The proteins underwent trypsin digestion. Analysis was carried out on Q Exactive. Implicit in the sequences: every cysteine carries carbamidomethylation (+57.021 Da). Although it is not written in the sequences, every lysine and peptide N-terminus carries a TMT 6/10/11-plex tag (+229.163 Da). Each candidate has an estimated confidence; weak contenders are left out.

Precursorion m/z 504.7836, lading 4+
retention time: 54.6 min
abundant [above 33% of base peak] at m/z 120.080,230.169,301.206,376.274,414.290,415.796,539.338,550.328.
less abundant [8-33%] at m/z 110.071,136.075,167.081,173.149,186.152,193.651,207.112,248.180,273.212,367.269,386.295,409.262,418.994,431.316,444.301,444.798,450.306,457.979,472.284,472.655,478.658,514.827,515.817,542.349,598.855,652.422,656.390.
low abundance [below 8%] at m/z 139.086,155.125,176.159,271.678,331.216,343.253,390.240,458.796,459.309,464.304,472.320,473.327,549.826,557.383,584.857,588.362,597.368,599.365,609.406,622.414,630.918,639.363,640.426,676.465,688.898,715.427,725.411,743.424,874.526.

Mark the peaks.
y1 +K: 376.27
y2²⁺ +K: 367.27
y3²⁺ +P: 415.80
b1 +A: 301.21
b2 +I: 414.29
b3 +Q: 542.35
b4 +G: 599.37
b5 +G: 656.39
b6 +S: 743.42
y4-H3PO4²⁺: 450.31
y5-H3PO4²⁺: 514.83
y6-H3PO4²⁺: 588.36
y9-H3PO4²⁺: 688.90
b5-NH3: 639.36
b6-H2O: 725.41
a1: 273.21
a2: 386.30
a6: 715.43
F immonium: 120.08
cleaved tag: 230.17

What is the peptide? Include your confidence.
1. AIQGGSFES(ph)PKK (high)

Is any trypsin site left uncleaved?
Uncut after K11; total 1.

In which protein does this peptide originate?
Oxysterol-binding protein-related protein 3 (OSBPL3, Q9H4L5), residues 257 to 268.